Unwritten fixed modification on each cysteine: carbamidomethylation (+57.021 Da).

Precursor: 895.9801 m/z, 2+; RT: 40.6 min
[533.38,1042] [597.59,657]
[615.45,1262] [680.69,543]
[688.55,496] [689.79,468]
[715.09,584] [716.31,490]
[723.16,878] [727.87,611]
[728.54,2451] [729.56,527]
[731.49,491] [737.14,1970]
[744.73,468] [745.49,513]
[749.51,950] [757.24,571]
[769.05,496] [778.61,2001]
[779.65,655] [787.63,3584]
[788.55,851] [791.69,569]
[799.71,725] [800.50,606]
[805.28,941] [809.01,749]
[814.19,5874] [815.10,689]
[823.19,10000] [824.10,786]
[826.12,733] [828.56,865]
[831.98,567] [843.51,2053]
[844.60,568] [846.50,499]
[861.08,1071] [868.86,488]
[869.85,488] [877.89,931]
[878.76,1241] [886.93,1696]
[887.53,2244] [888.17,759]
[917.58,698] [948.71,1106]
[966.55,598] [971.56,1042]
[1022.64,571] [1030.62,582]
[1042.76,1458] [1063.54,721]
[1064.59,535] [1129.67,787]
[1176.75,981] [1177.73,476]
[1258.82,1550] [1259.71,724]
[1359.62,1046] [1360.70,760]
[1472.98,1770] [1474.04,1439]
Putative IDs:
- TKAQSVIDKASETLTAQ [0.99]
Chemical formula: C75H131N21O29
Explained intensity: 61%
Order not shown by the fragments: T1-V6, T13-L14
Assignments:
- y5, 533.38
- b6-H2O, 597.59
- b6, 615.45
- b7, 728.54
- b7 isotope, 729.56
- y7-H2O, 731.49
- b14++ or y14-H2O++, 737.14
- y7, 749.51
- b15++, 787.63
- b16-H2O++, 814.19
- b16++, 823.19
- b8, 843.51
- b8 isotope, 844.60
- parent-H2O++, 886.93
- y9, 948.71
- b9, 971.56
- b10, 1042.76
- y10, 1063.54
- y10 isotope, 1064.59
- b11, 1129.67
- y11, 1176.75
- y11 isotope, 1177.73
- b12, 1258.82
- b12 isotope, 1259.71
- b14, 1472.98
- b14 isotope, 1474.04

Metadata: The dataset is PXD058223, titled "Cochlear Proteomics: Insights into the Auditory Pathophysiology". Sample species: Mus musculus. Cochlear proteomes of adult mice with normal hearing and with noise-induced hearing loss (after 130 dB SPL white noise) were compared, with neonatal mice as a third group. The aim was to find proteins and pathways linked to hearing loss and regeneration. Digestion: trypsin. Precursors were fragmented using CID; instrument: LTQ Orbitrap Velos. MS2 resolution: low (0.5 m/z tolerance).